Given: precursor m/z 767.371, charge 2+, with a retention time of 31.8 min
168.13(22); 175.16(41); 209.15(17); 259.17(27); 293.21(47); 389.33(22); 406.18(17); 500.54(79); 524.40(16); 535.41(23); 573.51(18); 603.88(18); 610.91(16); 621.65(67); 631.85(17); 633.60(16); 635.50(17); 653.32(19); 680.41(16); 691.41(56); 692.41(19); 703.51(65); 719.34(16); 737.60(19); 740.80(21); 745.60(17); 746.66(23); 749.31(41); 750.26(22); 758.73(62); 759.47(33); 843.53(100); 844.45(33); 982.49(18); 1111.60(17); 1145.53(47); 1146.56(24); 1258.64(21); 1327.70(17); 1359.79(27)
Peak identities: 175.16 [y1] | 389.33 [y3] | 746.66 [y7] | 843.53 [y8] | 500.54 [y9²⁺] | 621.65 [y11²⁺] | 293.21 [b2] | 406.18 [b3] | 535.41 [b4] | 691.41 [b5] | 1145.53 [b10] | 573.51 [b10²⁺] | 1258.64 [b11] | 1359.79 [b12] | 680.41 [b12²⁺] | 259.17 [y2-NH3] | 1111.60 [y10-NH3] | 758.73 [prec-H2O²⁺] | 692.41 [b5 iso1] | 844.45 [y8 iso1] | 1146.56 [b10 iso1]
Best match: M[+31.9898]ELERPGGNEITR (probable, 85%); another sequence or form (unlikely, 15%)
Mods: dioxidation on M1; Calculated mass: 1532.7253 Da; Intensity explained: 65%; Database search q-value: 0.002

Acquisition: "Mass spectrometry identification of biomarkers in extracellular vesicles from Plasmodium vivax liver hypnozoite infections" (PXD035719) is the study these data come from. The digesting enzyme was trypsin. Spectra were recorded on Orbitrap Fusion Lumos using HCD fragmentation. Fragment tolerance: 0.5 m/z.